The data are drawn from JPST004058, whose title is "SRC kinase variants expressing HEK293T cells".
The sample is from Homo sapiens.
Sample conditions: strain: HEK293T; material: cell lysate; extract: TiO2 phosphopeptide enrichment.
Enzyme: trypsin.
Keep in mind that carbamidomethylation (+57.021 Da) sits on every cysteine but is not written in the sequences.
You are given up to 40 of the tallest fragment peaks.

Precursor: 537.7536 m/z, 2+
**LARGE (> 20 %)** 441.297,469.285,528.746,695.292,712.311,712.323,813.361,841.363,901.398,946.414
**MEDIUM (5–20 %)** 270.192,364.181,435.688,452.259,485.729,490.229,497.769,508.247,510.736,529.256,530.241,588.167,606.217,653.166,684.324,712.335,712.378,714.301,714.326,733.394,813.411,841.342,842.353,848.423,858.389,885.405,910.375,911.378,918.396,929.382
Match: RLAQY[Phospho]ESK, 98%
PTMs: phosphorylation on Y5
Monoisotopic mass: 1073.4907 Da
Precursor error: +1.8 ppm
Share of listed intensity explained: 48%
Bonds covered: 5 of 7
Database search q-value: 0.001
Neutral mass: 1073.493 Da
Termini: one end was not made by the enzyme
Explained peaks: 841.363 b6 | 469.285 b4 | 813.361 a6 | 528.746 precursor-18^2 | 695.292 b5-17 | 712.323 b5 | 684.324 a5 | 911.378 b7-17 | 606.217 y4 | 910.375 b7-18 | 918.396 y7 | 452.259 b4-17 | 588.167 int(QY[Phospho]ES) | 270.192 b2